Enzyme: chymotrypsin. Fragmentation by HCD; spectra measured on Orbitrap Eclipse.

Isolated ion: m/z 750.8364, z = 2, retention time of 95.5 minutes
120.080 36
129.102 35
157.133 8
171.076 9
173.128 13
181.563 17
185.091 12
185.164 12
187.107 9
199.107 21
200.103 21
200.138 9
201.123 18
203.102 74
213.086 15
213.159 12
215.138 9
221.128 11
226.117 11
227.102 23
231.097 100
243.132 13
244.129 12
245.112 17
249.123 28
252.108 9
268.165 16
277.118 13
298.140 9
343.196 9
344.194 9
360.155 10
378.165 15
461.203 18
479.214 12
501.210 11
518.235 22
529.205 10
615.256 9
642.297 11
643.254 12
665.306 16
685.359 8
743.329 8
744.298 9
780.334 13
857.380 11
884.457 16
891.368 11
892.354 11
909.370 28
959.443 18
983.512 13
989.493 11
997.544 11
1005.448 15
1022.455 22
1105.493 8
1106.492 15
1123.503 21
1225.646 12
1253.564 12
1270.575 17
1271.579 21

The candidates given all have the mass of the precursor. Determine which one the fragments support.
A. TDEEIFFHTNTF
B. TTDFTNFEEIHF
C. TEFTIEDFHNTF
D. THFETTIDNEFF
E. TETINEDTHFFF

The answer is TEFTIEDFHNTF, option C.

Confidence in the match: 0.99
Annotation:
b2	231.097
a2	203.102
immonium F	120.080
y7	909.370
y2-H2O	249.123
y8	1022.455
y4	518.235
y10 iso1	1271.579
y9	1123.503
b4-H2O	461.203
y10	1270.575
y5	665.306
b3	378.165
b2-H2O	213.086
internal-EF	277.118
internal-IE	243.132
y6	780.334
b4	479.214
y7-NH3	892.354
y4-NH3	501.210
y7-H2O	891.368
internal-EDFH	529.205
b3-H2O	360.155
internal-TI	215.138
internal-HN	252.108
y9-H2O	1105.493